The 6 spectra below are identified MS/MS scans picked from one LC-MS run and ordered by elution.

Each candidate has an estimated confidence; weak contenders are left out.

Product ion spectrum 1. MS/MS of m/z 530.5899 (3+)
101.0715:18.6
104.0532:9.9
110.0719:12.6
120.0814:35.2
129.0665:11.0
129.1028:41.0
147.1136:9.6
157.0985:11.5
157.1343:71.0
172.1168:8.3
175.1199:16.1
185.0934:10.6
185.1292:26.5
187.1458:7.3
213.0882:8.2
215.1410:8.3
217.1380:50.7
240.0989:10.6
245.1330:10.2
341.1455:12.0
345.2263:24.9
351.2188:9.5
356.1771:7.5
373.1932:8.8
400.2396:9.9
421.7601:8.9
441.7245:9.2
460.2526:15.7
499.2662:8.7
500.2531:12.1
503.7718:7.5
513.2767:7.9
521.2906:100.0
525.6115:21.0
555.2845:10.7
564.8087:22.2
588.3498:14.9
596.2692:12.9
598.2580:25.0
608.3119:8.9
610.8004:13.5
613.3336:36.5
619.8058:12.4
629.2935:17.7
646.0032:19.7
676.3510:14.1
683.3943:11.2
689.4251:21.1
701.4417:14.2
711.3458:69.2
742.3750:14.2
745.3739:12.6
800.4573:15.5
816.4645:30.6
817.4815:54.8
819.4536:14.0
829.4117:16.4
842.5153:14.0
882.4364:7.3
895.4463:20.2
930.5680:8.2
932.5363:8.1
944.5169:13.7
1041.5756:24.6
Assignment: QQLDEFSLESHEK (fairly confident)
Protein: Acetyl-CoA acetyltransferase (DEACI_1943, A0A8S0W7Y6); Protein's organism: Acididesulfobacillus acetoxydans
Ions assigned:
101.0715:18.6 a1
104.0532:9.9 ?
110.0719:12.6 Imm-H
120.0814:35.2 Imm-F
129.0665:11.0 ?
129.1028:41.0 y1-H2O
147.1136:9.6 y1
157.0985:11.5 ?
157.1343:71.0 ?
172.1168:8.3 ?
175.1199:16.1 ?
185.0934:10.6 ?
185.1292:26.5 ?
187.1458:7.3 ?
213.0882:8.2 ?
215.1410:8.3 ?
217.1380:50.7 ?
240.0989:10.6 b2-NH3
245.1330:10.2 ?
341.1455:12.0 ?
345.2263:24.9 ?
351.2188:9.5 ?
356.1771:7.5 ?
373.1932:8.8 ?
400.2396:9.9 ?
421.7601:8.9 ?
441.7245:9.2 ?
460.2526:15.7 ?
499.2662:8.7 ?
500.2531:12.1 y4
503.7718:7.5 ?
513.2767:7.9 ?
521.2906:100.0 ?
525.6115:21.0 ?
555.2845:10.7 ?
564.8087:22.2 ?
588.3498:14.9 ?
596.2692:12.9 b5-H2O
598.2580:25.0 ?
608.3119:8.9 ?
610.8004:13.5 ?
613.3336:36.5 ?
619.8058:12.4 ?
629.2935:17.7 y5
646.0032:19.7 ?
676.3510:14.1 ?
683.3943:11.2 ?
689.4251:21.1 ?
701.4417:14.2 ?
711.3458:69.2 ?
742.3750:14.2 y6
745.3739:12.6 ?
800.4573:15.5 ?
816.4645:30.6 ?
817.4815:54.8 ?
819.4536:14.0 ?
829.4117:16.4 y7
842.5153:14.0 ?
882.4364:7.3 ?
895.4463:20.2 ?
930.5680:8.2 ?
932.5363:8.1 ?
944.5169:13.7 ?
1041.5756:24.6 ?
Probably mixed in: ALLDRNPDPSPQDIKDGIR (4+), giving y1 175.12, b2 185.13, y3 345.23, y4 460.25, y5 588.35, y7 816.46, y8 944.52, y9 1041.58

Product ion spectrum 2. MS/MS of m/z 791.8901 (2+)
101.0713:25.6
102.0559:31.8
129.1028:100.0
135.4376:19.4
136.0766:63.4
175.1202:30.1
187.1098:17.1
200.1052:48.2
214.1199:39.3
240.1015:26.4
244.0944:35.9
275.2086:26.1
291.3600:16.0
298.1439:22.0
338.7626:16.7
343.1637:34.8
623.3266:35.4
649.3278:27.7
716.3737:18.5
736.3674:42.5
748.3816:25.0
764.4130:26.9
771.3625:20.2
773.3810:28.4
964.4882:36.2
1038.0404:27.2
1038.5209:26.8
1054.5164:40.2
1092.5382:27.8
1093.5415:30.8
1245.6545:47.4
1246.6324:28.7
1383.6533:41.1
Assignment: AQYQQEVSMETIR (confident)
Protein: Non-specific lipid-transfer protein (DEACI_1866, A0A8S0VWT5); Protein's organism: Acididesulfobacillus acetoxydans
Ions assigned:
101.0713:25.6 Imm-Q
102.0559:31.8 Imm-E
129.1028:100.0 ?
135.4376:19.4 ?
136.0766:63.4 Imm-Y
175.1202:30.1 y1
187.1098:17.1 ?
200.1052:48.2 b2
214.1199:39.3 ?
240.1015:26.4 ?
244.0944:35.9 ?
275.2086:26.1 ?
291.3600:16.0 ?
298.1439:22.0 ?
338.7626:16.7 ?
343.1637:34.8 ?
623.3266:35.4 ?
649.3278:27.7 y5
716.3737:18.5 ?
736.3674:42.5 y6
748.3816:25.0 ?
764.4130:26.9 ?
771.3625:20.2 ?
773.3810:28.4 ?
964.4882:36.2 y8
1038.0404:27.2 ?
1038.5209:26.8 ?
1054.5164:40.2 ?
1092.5382:27.8 y9
1093.5415:30.8 y9 13C
1245.6545:47.4 ?
1246.6324:28.7 ?
1383.6533:41.1 y11

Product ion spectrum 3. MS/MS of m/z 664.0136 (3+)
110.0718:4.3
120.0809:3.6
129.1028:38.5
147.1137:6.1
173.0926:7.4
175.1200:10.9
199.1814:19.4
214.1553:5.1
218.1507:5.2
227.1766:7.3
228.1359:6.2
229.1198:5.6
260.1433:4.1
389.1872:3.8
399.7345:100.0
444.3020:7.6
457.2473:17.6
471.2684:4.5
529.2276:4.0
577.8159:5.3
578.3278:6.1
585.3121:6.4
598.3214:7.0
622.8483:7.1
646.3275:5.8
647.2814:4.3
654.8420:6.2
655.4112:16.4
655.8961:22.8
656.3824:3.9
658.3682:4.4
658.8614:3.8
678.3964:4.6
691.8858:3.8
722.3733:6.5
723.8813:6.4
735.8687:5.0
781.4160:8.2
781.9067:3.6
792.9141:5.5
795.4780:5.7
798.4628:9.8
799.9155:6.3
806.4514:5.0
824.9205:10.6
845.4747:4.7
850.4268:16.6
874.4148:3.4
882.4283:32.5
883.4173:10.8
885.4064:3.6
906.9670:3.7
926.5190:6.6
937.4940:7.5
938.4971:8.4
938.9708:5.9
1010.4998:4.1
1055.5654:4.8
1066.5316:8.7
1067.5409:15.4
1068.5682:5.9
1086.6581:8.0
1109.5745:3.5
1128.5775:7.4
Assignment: LLDSDMAPLVAREM[Oxidation]EKR (fairly confident)
Protein: Coenzyme A disulfide reductase (DEACI_2851, A0A8S0W420); Protein's organism: Acididesulfobacillus acetoxydans
Ions assigned:
110.0718:4.3 ?
120.0809:3.6 ?
129.1028:38.5 ?
147.1137:6.1 ?
173.0926:7.4 ?
175.1200:10.9 y1
199.1814:19.4 a2
214.1553:5.1 ?
218.1507:5.2 ?
227.1766:7.3 b2
228.1359:6.2 ?
229.1198:5.6 ?
260.1433:4.1 ?
389.1872:3.8 ?
399.7345:100.0 ?
444.3020:7.6 ?
457.2473:17.6 ?
471.2684:4.5 ?
529.2276:4.0 ?
577.8159:5.3 ?
578.3278:6.1 ?
585.3121:6.4 ?
598.3214:7.0 ?
622.8483:7.1 y10++
646.3275:5.8 ?
647.2814:4.3 ?
654.8420:6.2 ?
655.4112:16.4 ?
655.8961:22.8 ?
656.3824:3.9 ?
658.3682:4.4 y11++
658.8614:3.8 ?
678.3964:4.6 ?
691.8858:3.8 y12-CH4SO++
722.3733:6.5 ?
723.8813:6.4 y12++
735.8687:5.0 ?
781.4160:8.2 ?
781.9067:3.6 ?
792.9141:5.5 y14-CH4SO++
795.4780:5.7 ?
798.4628:9.8 ?
799.9155:6.3 ?
806.4514:5.0 ?
824.9205:10.6 y14++
845.4747:4.7 ?
850.4268:16.6 y15-CH4SO++
874.4148:3.4 ?
882.4283:32.5 y15++
883.4173:10.8 ?
885.4064:3.6 ?
906.9670:3.7 y16-CH4SO++
926.5190:6.6 ?
937.4940:7.5 ?
938.4971:8.4 ?
938.9708:5.9 y16++
1010.4998:4.1 ?
1055.5654:4.8 b10
1066.5316:8.7 ?
1067.5409:15.4 ?
1068.5682:5.9 ?
1086.6581:8.0 ?
1109.5745:3.5 ?
1128.5775:7.4 ?
Probably mixed in: MKEMQAYIGVR (2+), giving b2 260.14, b3 389.19, y6 678.40, y7 806.45, y8 937.49

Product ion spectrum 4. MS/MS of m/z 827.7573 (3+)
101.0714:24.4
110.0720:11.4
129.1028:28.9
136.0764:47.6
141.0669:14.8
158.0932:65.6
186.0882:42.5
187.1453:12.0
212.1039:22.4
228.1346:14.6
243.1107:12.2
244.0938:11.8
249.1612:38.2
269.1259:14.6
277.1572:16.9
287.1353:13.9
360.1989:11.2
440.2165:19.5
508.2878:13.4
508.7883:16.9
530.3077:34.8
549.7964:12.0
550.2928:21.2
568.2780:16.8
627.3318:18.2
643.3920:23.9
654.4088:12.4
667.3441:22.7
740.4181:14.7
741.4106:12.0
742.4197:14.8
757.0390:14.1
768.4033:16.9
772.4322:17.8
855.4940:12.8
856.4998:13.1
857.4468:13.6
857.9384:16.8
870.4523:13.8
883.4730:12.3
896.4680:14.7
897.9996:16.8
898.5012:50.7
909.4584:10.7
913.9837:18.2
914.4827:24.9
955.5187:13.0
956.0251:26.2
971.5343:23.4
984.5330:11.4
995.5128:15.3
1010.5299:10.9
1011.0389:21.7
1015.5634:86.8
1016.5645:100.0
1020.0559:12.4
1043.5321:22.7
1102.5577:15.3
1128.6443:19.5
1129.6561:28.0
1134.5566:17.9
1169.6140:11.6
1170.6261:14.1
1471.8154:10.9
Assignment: LYNTYLNNTDLIFQHDLQQK (fairly confident)
Protein: Lipoteichoic acid synthase-like (DEACI_0518, A0A8S0XAS1); Protein's organism: Acididesulfobacillus acetoxydans
Ions assigned:
101.0714:24.4 Imm-Q
110.0720:11.4 Imm-H
129.1028:28.9 y1-H2O
136.0764:47.6 Imm-Y
141.0669:14.8 ?
158.0932:65.6 ?
186.0882:42.5 ?
187.1453:12.0 ?
212.1039:22.4 ?
228.1346:14.6 ?
243.1107:12.2 ?
244.0938:11.8 ?
249.1612:38.2 a2
269.1259:14.6 ?
277.1572:16.9 b2
287.1353:13.9 ?
360.1989:11.2 ?
440.2165:19.5 y7-NH3++
508.2878:13.4 ?
508.7883:16.9 ?
530.3077:34.8 ?
549.7964:12.0 ?
550.2928:21.2 ?
568.2780:16.8 ?
627.3318:18.2 ?
643.3920:23.9 ?
654.4088:12.4 ?
667.3441:22.7 ?
740.4181:14.7 ?
741.4106:12.0 ?
742.4197:14.8 ?
757.0390:14.1 ?
768.4033:16.9 b6
772.4322:17.8 ?
855.4940:12.8 ?
856.4998:13.1 ?
857.4468:13.6 y14++
857.9384:16.8 ?
870.4523:13.8 ?
883.4730:12.3 ?
896.4680:14.7 y7
897.9996:16.8 ?
898.5012:50.7 ?
909.4584:10.7 ?
913.9837:18.2 y15++
914.4827:24.9 y15++ 13C
955.5187:13.0 ?
956.0251:26.2 ?
971.5343:23.4 ?
984.5330:11.4 ?
995.5128:15.3 y16++
1010.5299:10.9 ?
1011.0389:21.7 ?
1015.5634:86.8 ?
1016.5645:100.0 ?
1020.0559:12.4 ?
1043.5321:22.7 y8
1102.5577:15.3 ?
1128.6443:19.5 ?
1129.6561:28.0 ?
1134.5566:17.9 ?
1169.6140:11.6 ?
1170.6261:14.1 ?
1471.8154:10.9 ?

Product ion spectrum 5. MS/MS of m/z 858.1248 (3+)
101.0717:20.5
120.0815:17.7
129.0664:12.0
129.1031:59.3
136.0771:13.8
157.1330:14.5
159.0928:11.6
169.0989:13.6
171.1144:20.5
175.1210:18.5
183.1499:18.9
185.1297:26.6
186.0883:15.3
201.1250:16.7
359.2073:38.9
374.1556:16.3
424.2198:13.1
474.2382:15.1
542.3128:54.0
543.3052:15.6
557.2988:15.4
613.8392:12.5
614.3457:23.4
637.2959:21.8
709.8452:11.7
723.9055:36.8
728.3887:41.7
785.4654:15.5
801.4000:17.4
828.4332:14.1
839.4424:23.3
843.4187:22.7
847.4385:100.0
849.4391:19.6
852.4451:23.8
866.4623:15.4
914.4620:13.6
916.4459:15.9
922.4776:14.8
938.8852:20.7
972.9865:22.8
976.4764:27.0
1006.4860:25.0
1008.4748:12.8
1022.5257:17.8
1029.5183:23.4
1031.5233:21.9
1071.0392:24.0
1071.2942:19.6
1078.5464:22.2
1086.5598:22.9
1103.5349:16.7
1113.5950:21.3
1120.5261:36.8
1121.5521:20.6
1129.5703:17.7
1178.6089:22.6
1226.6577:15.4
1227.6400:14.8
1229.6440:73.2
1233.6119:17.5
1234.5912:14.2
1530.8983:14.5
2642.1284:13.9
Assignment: KVSGLTAQAEQLLLNYDWPGNVR (confident)
Ions assigned:
101.0717:20.5 Imm-Q
120.0815:17.7 ?
129.0664:12.0 ?
129.1031:59.3 ?
136.0771:13.8 Imm-Y
157.1330:14.5 ?
159.0928:11.6 Imm-W
169.0989:13.6 ?
171.1144:20.5 ?
175.1210:18.5 y1
183.1499:18.9 ?
185.1297:26.6 ?
186.0883:15.3 ?
201.1250:16.7 ?
359.2073:38.9 ?
374.1556:16.3 ?
424.2198:13.1 ?
474.2382:15.1 ?
542.3128:54.0 y5
543.3052:15.6 ?
557.2988:15.4 b11++
613.8392:12.5 b12++
614.3457:23.4 ?
637.2959:21.8 ?
709.8452:11.7 ?
723.9055:36.8 ?
728.3887:41.7 y6
785.4654:15.5 b8
801.4000:17.4 ?
828.4332:14.1 ?
839.4424:23.3 ?
843.4187:22.7 y7
847.4385:100.0 ?
849.4391:19.6 ?
852.4451:23.8 p-NH3+++
866.4623:15.4 ?
914.4620:13.6 ?
916.4459:15.9 ?
922.4776:14.8 ?
938.8852:20.7 ?
972.9865:22.8 ?
976.4764:27.0 ?
1006.4860:25.0 y8
1008.4748:12.8 ?
1022.5257:17.8 ?
1029.5183:23.4 ?
1031.5233:21.9 ?
1071.0392:24.0 ?
1071.2942:19.6 ?
1078.5464:22.2 ?
1086.5598:22.9 ?
1103.5349:16.7 ?
1113.5950:21.3 b11
1120.5261:36.8 y9
1121.5521:20.6 ?
1129.5703:17.7 y20++
1178.6089:22.6 ?
1226.6577:15.4 b12
1227.6400:14.8 ?
1229.6440:73.2 ?
1233.6119:17.5 y10
1234.5912:14.2 ?
1530.8983:14.5 ?
2642.1284:13.9 ?

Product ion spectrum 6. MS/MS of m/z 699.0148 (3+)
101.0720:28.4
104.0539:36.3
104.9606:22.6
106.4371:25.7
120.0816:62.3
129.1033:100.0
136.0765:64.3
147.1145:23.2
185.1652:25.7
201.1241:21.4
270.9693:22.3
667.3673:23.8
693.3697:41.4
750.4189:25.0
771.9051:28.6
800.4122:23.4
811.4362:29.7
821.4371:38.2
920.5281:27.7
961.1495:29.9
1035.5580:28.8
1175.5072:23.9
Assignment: MVGGQEDMIVDVAYQLAQK (fairly confident)
Protein: 4-hydroxy-2-oxovalerate aldolase (DEACI_1575, A0A8S0WFD0); Protein's organism: Acididesulfobacillus acetoxydans
Ions assigned:
101.0720:28.4 Imm-Q
104.0539:36.3 Imm-M
104.9606:22.6 ?
106.4371:25.7 ?
120.0816:62.3 ?
129.1033:100.0 y1-H2O
136.0765:64.3 Imm-Y
147.1145:23.2 y1
185.1652:25.7 ?
201.1241:21.4 ?
270.9693:22.3 ?
667.3673:23.8 ?
693.3697:41.4 ?
750.4189:25.0 y6
771.9051:28.6 ?
800.4122:23.4 ?
811.4362:29.7 ?
821.4371:38.2 ?
920.5281:27.7 y8
961.1495:29.9 ?
1035.5580:28.8 y9
1175.5072:23.9 b11

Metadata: In terms of species, the sample is from Acididesulfobacillus acetoxydans. Recorded for this sample: strain: DSM 29876; material: cells; medium: anoxic basal medium with glycerol and yeast extract; time: mid-exponential phase; treatment: nitrate as electron acceptor (20 mM nitrate). Digest: trypsin. The instrument in this experiment was Orbitrap Exploris 480; ions were fragmented by HCD.